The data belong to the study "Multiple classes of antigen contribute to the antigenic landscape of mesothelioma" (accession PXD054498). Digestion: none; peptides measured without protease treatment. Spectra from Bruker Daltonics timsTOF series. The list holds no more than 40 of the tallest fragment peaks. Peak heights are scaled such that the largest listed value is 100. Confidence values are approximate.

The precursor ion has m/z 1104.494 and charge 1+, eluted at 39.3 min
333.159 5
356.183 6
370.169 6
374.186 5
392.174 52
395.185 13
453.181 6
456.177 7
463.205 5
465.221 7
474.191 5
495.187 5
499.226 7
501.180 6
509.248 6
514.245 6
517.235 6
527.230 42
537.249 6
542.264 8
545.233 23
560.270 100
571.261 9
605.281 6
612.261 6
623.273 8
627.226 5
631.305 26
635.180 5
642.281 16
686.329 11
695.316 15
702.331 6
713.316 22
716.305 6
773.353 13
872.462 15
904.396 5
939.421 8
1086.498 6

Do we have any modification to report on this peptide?
The answer is no.

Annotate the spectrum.
392.174  y3
395.185  int PAPE
463.205  y4
474.191  b4
517.235  a5
527.230  b5-H2O
542.264  y5-H2O
545.233  b5
560.270  y5
631.305  y6
642.281  b6
695.316  b7-H2O
713.316  b7
939.421  b9
1086.498  parent-H2O

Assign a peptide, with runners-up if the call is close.
GEWTAPAPEF (firm)